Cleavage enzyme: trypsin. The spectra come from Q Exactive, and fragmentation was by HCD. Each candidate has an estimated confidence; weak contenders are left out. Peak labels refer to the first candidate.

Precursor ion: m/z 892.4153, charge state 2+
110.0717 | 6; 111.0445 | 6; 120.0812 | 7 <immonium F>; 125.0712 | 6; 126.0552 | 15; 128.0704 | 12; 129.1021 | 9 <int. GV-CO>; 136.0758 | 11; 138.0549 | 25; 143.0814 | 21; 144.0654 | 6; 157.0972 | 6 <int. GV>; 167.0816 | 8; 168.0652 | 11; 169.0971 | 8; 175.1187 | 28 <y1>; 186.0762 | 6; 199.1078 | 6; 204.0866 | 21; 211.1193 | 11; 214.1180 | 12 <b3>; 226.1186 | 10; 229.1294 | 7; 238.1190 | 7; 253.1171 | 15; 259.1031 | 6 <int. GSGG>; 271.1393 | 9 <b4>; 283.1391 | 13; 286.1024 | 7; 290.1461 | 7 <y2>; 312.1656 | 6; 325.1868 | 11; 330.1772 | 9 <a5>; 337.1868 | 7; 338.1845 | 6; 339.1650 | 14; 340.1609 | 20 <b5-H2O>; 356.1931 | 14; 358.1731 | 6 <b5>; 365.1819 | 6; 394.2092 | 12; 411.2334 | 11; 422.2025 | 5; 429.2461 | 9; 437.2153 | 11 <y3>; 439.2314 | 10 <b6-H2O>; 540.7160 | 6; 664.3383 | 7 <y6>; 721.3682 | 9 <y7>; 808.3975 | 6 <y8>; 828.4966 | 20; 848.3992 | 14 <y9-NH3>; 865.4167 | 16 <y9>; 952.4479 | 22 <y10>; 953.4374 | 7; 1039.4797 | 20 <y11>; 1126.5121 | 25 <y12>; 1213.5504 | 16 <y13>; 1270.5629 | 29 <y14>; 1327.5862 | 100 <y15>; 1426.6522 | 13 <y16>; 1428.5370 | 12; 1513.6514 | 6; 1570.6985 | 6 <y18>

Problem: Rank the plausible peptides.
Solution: GGVGSVGGSSSSGSGGGIFDR (99%)